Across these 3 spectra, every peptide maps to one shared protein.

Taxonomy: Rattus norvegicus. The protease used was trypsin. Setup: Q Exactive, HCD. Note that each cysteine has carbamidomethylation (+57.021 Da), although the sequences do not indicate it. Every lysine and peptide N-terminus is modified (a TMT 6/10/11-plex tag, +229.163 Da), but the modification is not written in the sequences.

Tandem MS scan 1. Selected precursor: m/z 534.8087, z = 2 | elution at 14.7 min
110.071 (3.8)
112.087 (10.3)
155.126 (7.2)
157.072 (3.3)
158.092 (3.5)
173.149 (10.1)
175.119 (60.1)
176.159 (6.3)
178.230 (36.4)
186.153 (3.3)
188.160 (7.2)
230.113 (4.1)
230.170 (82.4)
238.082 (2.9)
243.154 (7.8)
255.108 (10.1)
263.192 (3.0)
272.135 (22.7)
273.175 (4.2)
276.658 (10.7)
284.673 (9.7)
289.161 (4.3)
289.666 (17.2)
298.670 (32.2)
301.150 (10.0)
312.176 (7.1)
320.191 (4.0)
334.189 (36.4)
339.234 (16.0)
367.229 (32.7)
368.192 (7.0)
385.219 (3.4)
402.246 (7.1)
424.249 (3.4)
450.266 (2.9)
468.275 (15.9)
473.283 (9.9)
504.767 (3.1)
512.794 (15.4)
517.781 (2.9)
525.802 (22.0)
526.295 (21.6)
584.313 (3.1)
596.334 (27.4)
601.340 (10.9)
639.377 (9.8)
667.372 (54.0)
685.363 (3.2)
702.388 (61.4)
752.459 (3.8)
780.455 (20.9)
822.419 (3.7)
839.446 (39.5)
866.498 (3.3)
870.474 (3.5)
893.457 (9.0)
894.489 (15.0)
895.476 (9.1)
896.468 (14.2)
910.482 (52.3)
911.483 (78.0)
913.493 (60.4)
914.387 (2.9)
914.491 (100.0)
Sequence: HTQALNR
Assignment confidence: 0.99
Assignments: 110.071 -> imm. H | 112.087 -> imm. R-NH3 | 158.092 -> y1-NH3 | 175.119 -> y1 | 230.170 -> intact tag | 272.135 -> y2-NH3 | 289.161 -> y2 | 301.150 -> TQA internal | 334.189 -> b4++ | 339.234 -> a1 | 367.229 -> b1 | 385.219 -> y3-NH3 | 402.246 -> y3 | 450.266 -> b2-H2O | 468.275 -> b2 | 473.283 -> y4 | 525.802 -> p-H2O++ | 526.295 -> p-NH3++ | 584.313 -> y5-NH3 | 596.334 -> b3 | 601.340 -> y5 | 639.377 -> a4 | 667.372 -> b4 | 685.363 -> y6-NH3 | 702.388 -> y6 | 752.459 -> a5 | 780.455 -> b5

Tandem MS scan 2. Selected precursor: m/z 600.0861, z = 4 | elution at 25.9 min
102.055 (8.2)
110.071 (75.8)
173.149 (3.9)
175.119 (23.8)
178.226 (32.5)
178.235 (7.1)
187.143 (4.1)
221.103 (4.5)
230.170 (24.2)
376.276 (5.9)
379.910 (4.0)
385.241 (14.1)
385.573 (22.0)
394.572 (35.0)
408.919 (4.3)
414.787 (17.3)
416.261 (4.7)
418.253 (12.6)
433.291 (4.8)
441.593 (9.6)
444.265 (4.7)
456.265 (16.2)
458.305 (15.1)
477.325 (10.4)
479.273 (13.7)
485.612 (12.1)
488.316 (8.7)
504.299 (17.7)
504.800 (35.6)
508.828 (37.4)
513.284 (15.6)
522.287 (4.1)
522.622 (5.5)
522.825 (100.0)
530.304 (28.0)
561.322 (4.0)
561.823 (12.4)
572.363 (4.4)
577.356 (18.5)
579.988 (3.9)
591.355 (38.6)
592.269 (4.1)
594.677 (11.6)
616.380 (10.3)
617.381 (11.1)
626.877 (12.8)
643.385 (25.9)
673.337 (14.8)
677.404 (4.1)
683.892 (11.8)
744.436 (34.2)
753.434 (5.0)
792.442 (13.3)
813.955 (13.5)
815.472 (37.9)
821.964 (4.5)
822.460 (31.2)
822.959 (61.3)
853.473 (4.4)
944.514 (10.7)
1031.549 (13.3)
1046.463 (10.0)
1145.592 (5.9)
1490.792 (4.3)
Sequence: KLQSEHANSEATINQLR
Assignment confidence: 0.99
Assignments: 102.055 -> imm. E | 110.071 -> imm. H | 175.119 -> y1 | 230.170 -> intact tag | 394.572 -> b6+++ | 414.787 -> b3++ | 416.261 -> y3 | 418.253 -> b7+++ | 456.265 -> b8+++ | 458.305 -> b4++ | 522.825 -> b5++ | 530.304 -> y4 | 591.355 -> b6++ | 626.877 -> b7++ | 643.385 -> y5 | 683.892 -> b8++ | 744.436 -> y6 | 815.472 -> y7 | 944.514 -> y8 | 1031.549 -> y9 | 1145.592 -> y10

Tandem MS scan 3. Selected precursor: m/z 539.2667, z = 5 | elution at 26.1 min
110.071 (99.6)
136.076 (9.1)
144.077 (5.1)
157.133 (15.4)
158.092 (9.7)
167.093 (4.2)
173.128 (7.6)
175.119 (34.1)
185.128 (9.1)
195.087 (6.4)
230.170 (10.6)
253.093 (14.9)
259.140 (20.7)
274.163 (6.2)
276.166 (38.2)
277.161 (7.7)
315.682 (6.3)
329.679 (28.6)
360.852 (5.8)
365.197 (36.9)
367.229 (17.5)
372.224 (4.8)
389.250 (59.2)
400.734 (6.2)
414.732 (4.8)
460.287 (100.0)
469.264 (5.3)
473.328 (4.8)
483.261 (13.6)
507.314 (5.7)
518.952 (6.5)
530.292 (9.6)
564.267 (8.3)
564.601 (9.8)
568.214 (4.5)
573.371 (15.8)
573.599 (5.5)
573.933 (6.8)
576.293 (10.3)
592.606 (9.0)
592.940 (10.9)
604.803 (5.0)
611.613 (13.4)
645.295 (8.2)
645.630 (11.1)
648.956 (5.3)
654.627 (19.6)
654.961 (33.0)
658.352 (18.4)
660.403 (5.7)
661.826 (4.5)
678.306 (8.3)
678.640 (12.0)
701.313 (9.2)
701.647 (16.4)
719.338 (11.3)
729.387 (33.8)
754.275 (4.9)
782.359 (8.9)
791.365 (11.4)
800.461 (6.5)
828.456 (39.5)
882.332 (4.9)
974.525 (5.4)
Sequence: HYQAVHDAGNDSGHGGEASLALTR
Assignment confidence: 0.99
Assignments: 110.071 -> imm. H | 136.076 -> imm. Y | 157.133 -> LA-CO internal | 158.092 -> y1-NH3 | 167.093 -> GH-CO internal | 175.119 -> y1 | 185.128 -> LA internal | 195.087 -> GH internal | 230.170 -> intact tag | 253.093 -> HD internal | 259.140 -> y2-NH3 | 276.166 -> y2 | 329.679 -> b3++ | 360.852 -> b7+++ | 365.197 -> b4++ | 367.229 -> b1 | 372.224 -> y3-NH3 | 389.250 -> y3 | 414.732 -> b5++ | 460.287 -> y4 | 483.261 -> b6++ | 530.292 -> b2 | 573.371 -> y5 | 573.599 -> b14+++ | 573.933 -> b14+++ M+1 | 576.293 -> b8++ | 592.606 -> b15+++ | 592.940 -> b15+++ M+1 | 604.803 -> b9++ | 611.613 -> b16+++ | 654.627 -> b17+++ | 654.961 -> b17+++ M+1 | 658.352 -> b3 | 660.403 -> y6 | 661.826 -> b10++ | 678.306 -> b18+++ | 678.640 -> b18+++ M+1 | 719.338 -> b11++ | 729.387 -> b4 | 782.359 -> b13-H2O++ | 791.365 -> b13++ | 800.461 -> a5 | 828.456 -> b5 | 974.525 -> y10

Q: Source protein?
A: Early endosome antigen 1 (Eea1, A0A8I6AIN6).